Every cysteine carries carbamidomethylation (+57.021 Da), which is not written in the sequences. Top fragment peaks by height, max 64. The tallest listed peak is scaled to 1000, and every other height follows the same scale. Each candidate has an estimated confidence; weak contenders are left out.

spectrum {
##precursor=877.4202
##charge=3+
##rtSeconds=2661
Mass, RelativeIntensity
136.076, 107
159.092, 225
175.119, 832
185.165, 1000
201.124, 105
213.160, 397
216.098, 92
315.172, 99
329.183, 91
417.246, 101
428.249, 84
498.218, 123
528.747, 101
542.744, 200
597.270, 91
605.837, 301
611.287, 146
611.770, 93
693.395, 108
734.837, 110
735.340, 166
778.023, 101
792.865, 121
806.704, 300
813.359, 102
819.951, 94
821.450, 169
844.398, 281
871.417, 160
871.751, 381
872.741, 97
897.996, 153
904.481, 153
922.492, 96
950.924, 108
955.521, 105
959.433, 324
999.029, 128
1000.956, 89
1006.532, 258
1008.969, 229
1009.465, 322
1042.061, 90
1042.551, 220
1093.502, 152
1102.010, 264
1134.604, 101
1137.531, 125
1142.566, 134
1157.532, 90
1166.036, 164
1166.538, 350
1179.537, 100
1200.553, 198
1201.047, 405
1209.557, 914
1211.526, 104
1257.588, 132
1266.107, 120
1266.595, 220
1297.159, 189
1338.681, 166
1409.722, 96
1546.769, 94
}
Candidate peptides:
1. VLSGAWVGFEHAGFQGQQYILER with a calcium ion in place of two protons (+37.947 Da); the site is not settled, probability 0.90
Precursor neutral mass: 2629.239 Da
Fragment matches:
136.076: imm(Y)
159.092: imm(W)
175.119: y(1)
185.165: a(2)
201.124: int LS
213.160: b(2)
216.098: int SGA
329.183: int LSGA
417.246: y(3)
428.249: b(5)
693.395: y(5)
806.704: y(21)^3
821.450: y(6)
844.398: y(22)^3
871.417: p-18^3
871.751: p-17^3
950.924: y(16)-17^2
959.433: y(16)^2
1006.532: y(8)
1008.969: y(17)^2
1009.465: y(17)^2 M+1
1093.502: y(18)-17^2
1102.010: y(18)^2
1134.604: y(9)
1137.531: y(19)^2
1157.532: y(20)-17^2
1166.036: y(20)^2
1166.538: y(20)^2 M+1
1200.553: y(21)-18^2
1201.047: y(21)-17^2
1209.557: y(21)^2
1257.588: y(22)-17^2
1266.107: y(22)^2
1338.681: y(11)
1409.722: y(12)
1546.769: y(13)

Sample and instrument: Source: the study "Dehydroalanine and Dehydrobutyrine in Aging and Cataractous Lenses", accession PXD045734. The sample comes from Homo sapiens. Conditions of this sample: material: lens fiber cells; extract: urea-insoluble fraction. The digesting enzyme was trypsin. Instrument used: Q Exactive. Fragmentation used: HCD.